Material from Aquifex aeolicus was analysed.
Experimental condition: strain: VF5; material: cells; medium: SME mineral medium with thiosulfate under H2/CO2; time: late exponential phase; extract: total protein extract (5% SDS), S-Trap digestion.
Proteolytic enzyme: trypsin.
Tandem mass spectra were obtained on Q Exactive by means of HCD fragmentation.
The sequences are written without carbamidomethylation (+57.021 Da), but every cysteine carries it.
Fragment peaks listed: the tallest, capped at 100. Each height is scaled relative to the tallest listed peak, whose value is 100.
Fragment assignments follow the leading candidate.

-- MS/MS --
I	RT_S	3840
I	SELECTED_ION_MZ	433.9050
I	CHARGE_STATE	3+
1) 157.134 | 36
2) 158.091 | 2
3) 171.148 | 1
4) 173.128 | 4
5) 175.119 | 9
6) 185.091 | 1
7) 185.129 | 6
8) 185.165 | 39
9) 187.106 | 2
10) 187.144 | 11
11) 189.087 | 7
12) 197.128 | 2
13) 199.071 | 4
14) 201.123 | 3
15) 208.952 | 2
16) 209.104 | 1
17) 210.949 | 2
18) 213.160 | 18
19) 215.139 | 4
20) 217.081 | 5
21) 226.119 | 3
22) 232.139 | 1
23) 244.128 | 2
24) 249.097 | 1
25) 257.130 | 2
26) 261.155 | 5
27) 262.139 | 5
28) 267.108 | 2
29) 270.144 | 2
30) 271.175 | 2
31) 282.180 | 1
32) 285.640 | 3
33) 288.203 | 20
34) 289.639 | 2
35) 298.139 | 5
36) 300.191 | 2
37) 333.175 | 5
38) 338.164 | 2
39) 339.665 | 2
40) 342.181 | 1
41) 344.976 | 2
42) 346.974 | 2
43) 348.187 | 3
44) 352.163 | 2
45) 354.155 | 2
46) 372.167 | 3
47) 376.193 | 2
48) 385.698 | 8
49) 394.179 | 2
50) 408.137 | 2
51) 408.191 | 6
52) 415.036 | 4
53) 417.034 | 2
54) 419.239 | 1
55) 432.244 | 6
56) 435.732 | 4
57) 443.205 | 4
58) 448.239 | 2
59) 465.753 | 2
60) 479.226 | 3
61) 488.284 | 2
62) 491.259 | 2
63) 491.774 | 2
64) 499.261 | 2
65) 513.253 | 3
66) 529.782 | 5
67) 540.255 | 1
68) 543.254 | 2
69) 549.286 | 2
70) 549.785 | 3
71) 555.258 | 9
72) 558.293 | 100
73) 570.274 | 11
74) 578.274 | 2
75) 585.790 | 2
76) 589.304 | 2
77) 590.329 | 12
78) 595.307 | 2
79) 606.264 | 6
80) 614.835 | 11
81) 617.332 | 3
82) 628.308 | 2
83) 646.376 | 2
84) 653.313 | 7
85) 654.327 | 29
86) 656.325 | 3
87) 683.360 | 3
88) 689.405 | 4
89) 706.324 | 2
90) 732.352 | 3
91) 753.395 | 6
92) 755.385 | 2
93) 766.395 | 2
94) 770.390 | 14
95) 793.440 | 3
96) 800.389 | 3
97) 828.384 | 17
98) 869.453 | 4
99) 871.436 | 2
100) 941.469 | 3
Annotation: {"y1 +R": 175.12, "y2 +I": 288.20, "y4 +AE": 488.28, "y6 +DE": 732.35, "y9++ +GIR": 529.78, "y10++ +G": 558.29, "y11++ +L": 614.84, "b2 +AL": 185.13, "y1-NH3": 158.09, "y2-NH3": 271.18, "y10-H2O++": 549.29, "y10-NH3++": 549.79, "a2": 157.13}
Peptide: ALGGIRDEAEIR
Probability correct: 0.99
Modified residues: none | Chemical formula: C54H94N18O19 | Calculated mass: 1298.6943 Da | Precursor error: -0.8 ppm | Share of listed intensity explained: 34% | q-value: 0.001 | Taxon: Aquifex aeolicus | Neutral mass: 1298.693 Da